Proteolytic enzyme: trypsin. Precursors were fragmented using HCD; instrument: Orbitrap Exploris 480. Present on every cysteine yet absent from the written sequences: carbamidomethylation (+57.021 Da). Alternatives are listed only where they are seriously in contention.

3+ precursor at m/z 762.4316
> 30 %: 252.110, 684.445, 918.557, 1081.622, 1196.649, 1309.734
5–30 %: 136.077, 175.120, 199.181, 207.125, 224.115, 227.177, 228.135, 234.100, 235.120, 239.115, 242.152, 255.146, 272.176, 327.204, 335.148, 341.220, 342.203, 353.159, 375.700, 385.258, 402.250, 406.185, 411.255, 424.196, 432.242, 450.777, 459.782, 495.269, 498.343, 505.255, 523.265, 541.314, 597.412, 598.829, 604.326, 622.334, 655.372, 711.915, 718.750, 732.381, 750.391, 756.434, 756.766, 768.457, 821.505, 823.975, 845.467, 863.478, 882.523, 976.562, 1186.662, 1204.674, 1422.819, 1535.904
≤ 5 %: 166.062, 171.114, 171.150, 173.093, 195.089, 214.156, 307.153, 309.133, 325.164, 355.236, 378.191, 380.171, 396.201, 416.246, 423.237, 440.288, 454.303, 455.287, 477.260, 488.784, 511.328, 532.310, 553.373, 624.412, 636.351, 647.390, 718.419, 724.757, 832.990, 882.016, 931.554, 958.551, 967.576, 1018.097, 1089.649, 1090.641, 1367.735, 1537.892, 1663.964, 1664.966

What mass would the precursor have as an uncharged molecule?
2284.273 Da, calculated as (m/z − 1.00728) × 3.

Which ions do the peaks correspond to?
{"918.557": "y8", "1196.649": "y10", "684.445": "y6", "1081.622": "y9", "1309.734": "y11", "252.110": "b3", "459.782": "y8(2+)", "136.077": "imm Y", "523.265": "b6", "750.391": "b8", "411.255": "y7(2+)", "863.478": "b9", "1422.819": "y12", "424.196": "b5", "821.505": "y7", "353.159": "b4", "406.185": "b5-H2O", "228.135": "internal VQ", "622.334": "b7", "235.120": "internal PH", "272.176": "y2", "234.100": "b3-H2O", "597.412": "y5", "1535.904": "y13", "385.258": "y3", "976.562": "b10", "432.242": "b9(2+)", "505.255": "b6-H2O", "341.220": "internal VQL", "498.343": "y4", "756.766": "prec-NH3(3+)", "224.115": "a3", "845.467": "b9-H2O", "541.314": "y9(2+)", "327.204": "internal VVQ", "239.115": "internal HT", "375.700": "b8(2+)", "342.203": "internal LLD", "450.777": "y8-H2O(2+)", "655.372": "y11(2+)", "402.250": "y7-H2O(2+)", "335.148": "b4-H2O", "1204.674": "b12", "227.177": "internal LL", "255.146": "y2-NH3", "495.269": "a6", "823.975": "y14-NH3(2+)", "711.915": "y12(2+)", "756.434": "prec-H2O(3+)", "598.829": "y10(2+)", "882.523": "y15(2+)+i", "732.381": "b8-H2O", "604.326": "b7-H2O", "207.125": "internal PH-CO", "199.181": "internal LL-CO", "1186.662": "b12-H2O", "175.120": "y1", "242.152": "internal QL", "768.457": "y13(2+)", "488.784": "b10(2+)", "355.236": "internal QLL", "325.164": "a4", "882.016": "y15(2+)", "214.156": "internal QL-CO", "440.288": "internal VVQL", "1664.966": "y14+i", "958.551": "b10-H2O", "454.303": "internal VQLL", "455.287": "internal LLLD", "1663.964": "y14", "171.114": "internal AV", "396.201": "a5", "173.093": "internal TA", "423.237": "b9-H2O(2+)", "195.089": "internal GH", "647.390": "internal PHSVIL", "931.554": "y16(2+)", "1367.735": "b13", "1089.649": "b11", "532.310": "y9-H2O(2+)"}

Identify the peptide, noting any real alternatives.
GGHTAVVQLLLDYPHSVILPR (confidence 99%)

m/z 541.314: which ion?
m/z 541.314 is assigned as y9(2+), that is, the last 9 residues (YPHSVILPR), charge 2+.

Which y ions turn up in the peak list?
y1, y2, y3, y4, y5, y6, y7, y8, y9, y10, y11, y12, y13, y14, y15 and y16.

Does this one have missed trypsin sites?
Missed sites: 0.

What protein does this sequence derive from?
Ankyrin repeat domain-containing protein 17 isoform X1 (LOC113496677, A0A7E5VUF2), residues 669 to 689.